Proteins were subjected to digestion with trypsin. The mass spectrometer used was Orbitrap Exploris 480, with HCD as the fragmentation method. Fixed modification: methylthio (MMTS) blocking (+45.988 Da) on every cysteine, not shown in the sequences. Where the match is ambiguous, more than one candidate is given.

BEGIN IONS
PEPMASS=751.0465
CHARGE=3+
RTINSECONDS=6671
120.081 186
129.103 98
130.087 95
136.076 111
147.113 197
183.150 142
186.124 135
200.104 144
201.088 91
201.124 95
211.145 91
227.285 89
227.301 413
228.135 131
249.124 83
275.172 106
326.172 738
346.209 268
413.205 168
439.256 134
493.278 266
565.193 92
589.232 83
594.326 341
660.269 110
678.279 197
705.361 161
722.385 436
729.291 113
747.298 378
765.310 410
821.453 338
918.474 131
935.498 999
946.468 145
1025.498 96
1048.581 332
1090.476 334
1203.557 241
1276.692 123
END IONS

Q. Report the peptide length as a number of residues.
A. It has 21 residues.

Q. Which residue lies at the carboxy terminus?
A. K, that is, lysine.

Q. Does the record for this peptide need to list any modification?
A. Reportable modification: yes; oxidation on M3.

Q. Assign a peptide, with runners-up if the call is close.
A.
#1 ASM[Oxidation]GSDLSPLDLINVQTFAQK (secure)

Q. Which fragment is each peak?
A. {"y1": 147.11, "y2": 275.17, "y3": 346.21, "y4": 493.28, "y5": 594.33, "y6": 722.39, "y7": 821.45, "y8": 935.50, "y9": 1048.58, "y11": 1276.69, "b6": 565.19, "b7": 678.28, "b8": 765.31, "b11": 1090.48, "b12": 1203.56, "y1-H2O": 129.10, "y1-NH3": 130.09, "y6-NH3": 705.36, "y8-NH3": 918.47, "b7-H2O": 660.27, "b8-H2O": 747.30, "int PL-CO": 183.15, "int AQ": 200.10, "int LS": 201.12, "int PL": 211.15, "int IN": 228.14, "int TF": 249.12, "int PLD": 326.17, "int DLSP": 413.21, "int PLDL": 439.26, "immonium F": 120.08}

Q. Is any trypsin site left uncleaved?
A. The peptide contains none.

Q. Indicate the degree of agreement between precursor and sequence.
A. Compared with the calculated m/z (751.0473), the error amounts to -1.1 ppm.